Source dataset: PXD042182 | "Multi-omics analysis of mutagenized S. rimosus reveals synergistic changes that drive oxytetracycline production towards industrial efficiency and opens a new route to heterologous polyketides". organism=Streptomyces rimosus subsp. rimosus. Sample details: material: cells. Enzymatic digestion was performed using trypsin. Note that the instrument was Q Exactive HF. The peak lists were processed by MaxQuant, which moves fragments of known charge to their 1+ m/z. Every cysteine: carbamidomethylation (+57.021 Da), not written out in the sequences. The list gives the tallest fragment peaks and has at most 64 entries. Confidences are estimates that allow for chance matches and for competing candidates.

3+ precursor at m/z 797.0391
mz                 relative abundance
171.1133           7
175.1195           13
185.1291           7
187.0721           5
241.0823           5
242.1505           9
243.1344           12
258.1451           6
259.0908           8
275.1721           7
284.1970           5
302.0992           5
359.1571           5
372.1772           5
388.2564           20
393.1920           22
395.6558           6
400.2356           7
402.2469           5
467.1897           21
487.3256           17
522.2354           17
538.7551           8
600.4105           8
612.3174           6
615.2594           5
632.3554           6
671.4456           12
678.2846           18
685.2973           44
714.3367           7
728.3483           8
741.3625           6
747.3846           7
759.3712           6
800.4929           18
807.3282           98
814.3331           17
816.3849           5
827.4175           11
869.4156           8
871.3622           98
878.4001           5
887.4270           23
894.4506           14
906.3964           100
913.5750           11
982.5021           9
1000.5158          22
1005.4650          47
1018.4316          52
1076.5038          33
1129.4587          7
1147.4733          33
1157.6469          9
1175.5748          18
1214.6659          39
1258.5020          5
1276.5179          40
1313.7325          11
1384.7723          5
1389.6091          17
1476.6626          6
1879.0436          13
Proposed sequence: ALGWTTEQILEEFGEYESMR 0.99
Molecular formula: C106H157N25O36S
Calculated monoisotopic mass: 2388.0944 Da
Precursor mass error: +0.5 ppm
Cleavages seen: 13 of 19
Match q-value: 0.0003
Source protein: DNA-directed RNA polymerase subunit beta (rpoB, A0ABY3Z409)
Neutral mass: 2388.095 Da
Peak assignments: 171.11 -> internal-LG | 175.12 -> y1 | 185.13 -> b2 | 187.07 -> internal-GE | 241.08 -> internal-EE-H2O | 242.15 -> b3 | 243.13 -> internal-LE | 259.09 -> internal-EE | 359.16 -> internal-TEQ | 372.18 -> internal-LEE | 393.19 -> y3 | 522.24 -> y4 | 612.32 -> b6-H2O | 685.30 -> y5 | 741.36 -> b7-H2O | 759.37 -> b7 | 869.42 -> b8-H2O | 871.36 -> y7 | 887.43 -> b8 | 982.50 -> b9-H2O | 1000.52 -> b9 | 1018.43 -> y8 | 1129.46 -> y9-H2O | 1147.47 -> y9 | 1258.50 -> y10-H2O | 1276.52 -> y10 | 1389.61 -> y11